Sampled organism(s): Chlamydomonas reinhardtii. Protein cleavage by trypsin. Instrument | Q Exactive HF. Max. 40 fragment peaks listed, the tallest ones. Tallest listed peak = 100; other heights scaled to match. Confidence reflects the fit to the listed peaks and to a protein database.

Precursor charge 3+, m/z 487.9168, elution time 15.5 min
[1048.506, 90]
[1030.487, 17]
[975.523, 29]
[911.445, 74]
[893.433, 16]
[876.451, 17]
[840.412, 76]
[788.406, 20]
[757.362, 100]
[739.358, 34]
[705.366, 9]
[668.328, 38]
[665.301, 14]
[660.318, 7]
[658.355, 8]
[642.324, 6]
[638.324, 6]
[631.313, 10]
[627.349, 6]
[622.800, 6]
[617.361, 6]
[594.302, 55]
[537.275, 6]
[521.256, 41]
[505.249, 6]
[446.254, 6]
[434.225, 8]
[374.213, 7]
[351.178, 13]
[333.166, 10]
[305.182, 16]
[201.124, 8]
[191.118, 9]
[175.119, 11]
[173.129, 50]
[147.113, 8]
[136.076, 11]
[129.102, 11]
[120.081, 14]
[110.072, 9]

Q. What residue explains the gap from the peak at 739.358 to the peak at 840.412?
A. A difference of 101.054 is observed; it matches threonine (T), residue mass 101.048.

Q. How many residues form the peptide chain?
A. The peptide has 14 residues.

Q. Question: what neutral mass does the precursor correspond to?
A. It is 1460.729 Da, since (m/z − 1.00728) × 3 gives that value.

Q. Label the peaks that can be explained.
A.
y1 +K 147.113
y3 +SA 305.182
y4 +E 434.225
y5 +S 521.256
y6 +F 668.328
y7 +A 739.358
y8 +T 840.412
y9 +A 911.445
y10 +H 1048.506
y12++ +NV 631.313
b2 +SL 201.124
b12++ 622.800
y1-H2O 129.102
y9-H2O 893.433
y10-H2O 1030.487
b7-H2O 705.366
a2 173.129
int NVH 351.178
H immonium 110.072
F immonium 120.081

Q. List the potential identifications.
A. SLNVHATAFSESAK [0.99]

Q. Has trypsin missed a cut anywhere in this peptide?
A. Zero.

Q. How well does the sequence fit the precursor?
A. m/z calculated: 487.9159. Resulting error: +1.8 ppm.

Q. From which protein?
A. Large ribosomal subunit protein uL15/eL18 domain-containing protein (CHLRE_14g612450v5, A0A2K3CXF2), residues 159 to 172.